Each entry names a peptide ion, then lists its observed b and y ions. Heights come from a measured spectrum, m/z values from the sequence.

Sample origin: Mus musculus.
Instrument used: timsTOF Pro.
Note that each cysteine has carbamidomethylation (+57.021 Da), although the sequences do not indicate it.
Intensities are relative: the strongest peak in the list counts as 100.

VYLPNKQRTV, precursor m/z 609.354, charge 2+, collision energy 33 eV
375.235	25	y3
376.223	37	b3
503.294	31	y4
587.319	21	b5
631.389	43	y5
715.414	16	b6
745.432	35	y6
842.484	100	y7
843.472	40	b7
955.568	72	y8
999.573	15	b8

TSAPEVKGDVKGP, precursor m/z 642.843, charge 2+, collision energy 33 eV
301.187	74	y3
400.255	69	y4
515.282	11	y5
572.304	66	y6
700.399	100	y7
713.383	40	b7
799.467	11	y8
885.431	63	b9
928.510	28	y9
984.500	50	b10
1025.563	68	y10
1096.600	63	y11

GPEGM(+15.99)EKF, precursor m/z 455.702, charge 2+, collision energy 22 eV
423.224	37	y3
488.181	21	b5
570.259	29	y4
617.224	18	b6
627.281	83	y5
745.319	72	b7
756.323	100	y6
853.376	15	y7

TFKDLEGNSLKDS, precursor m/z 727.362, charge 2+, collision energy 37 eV
349.172	41	y3
377.218	18	b3
492.245	42	b4
549.288	42	y5
605.329	100	b5
720.352	43	y7
734.372	49	b6
791.393	38	b7
849.395	36	y8
905.436	18	b8
962.479	61	y9
992.468	76	b9
1077.506	56	y10

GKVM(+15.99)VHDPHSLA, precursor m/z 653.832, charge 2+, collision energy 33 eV
427.230	17	y4
432.228	35	b4
524.283	63	y5
531.296	25	b5
639.310	32	y6
668.355	20	b6
776.369	18	y7
783.382	100	b7
875.437	26	y8
880.435	44	b8
1017.493	20	b9
1022.472	10	y9
1104.526	15	b10

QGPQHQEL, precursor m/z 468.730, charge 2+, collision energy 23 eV
389.203	60	y3
411.199	100	b4
526.262	77	y4
548.258	90	b5
654.321	86	y5
676.316	71	b6
751.373	97	y6
808.395	87	y7

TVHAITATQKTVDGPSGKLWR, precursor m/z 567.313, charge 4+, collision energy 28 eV
338.182	59	b3
361.198	45	y2
409.219	33	b4
422.245	59	y7(2+)
450.756	51	y8(2+)
474.282	35	y3
508.270	64	y9(2+)
522.303	24	b5
526.298	38	b10(2+)
557.804	47	y10(2+)
576.822	39	b11(2+)
602.377	32	y4
608.328	100	y11(2+)
623.351	76	b6
626.356	55	b12(2+)
659.399	83	y5
672.375	57	y12(2+)
683.870	18	b13(2+)
694.388	63	b7
712.381	66	b14(2+)
736.404	33	y13(2+)
746.431	27	y6
760.907	48	b15(2+)
786.928	52	y14(2+)
795.436	50	b8
804.423	57	b16(2+)
822.447	41	y15(2+)
843.484	21	y7
872.971	69	y16(2+)
896.981	20	b18(2+)
900.505	32	y8
923.495	18	b9
929.513	25	y17(2+)
965.031	55	y18(2+)
1015.532	40	y9

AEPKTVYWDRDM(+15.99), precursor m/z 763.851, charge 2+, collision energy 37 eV
426.235	93	b4
437.181	44	y3
527.282	55	b5
552.208	65	y4
626.351	43	b6
738.288	69	y5
789.414	75	b7
901.351	100	y6
1000.419	19	y7
1090.520	33	b9
1101.467	77	y8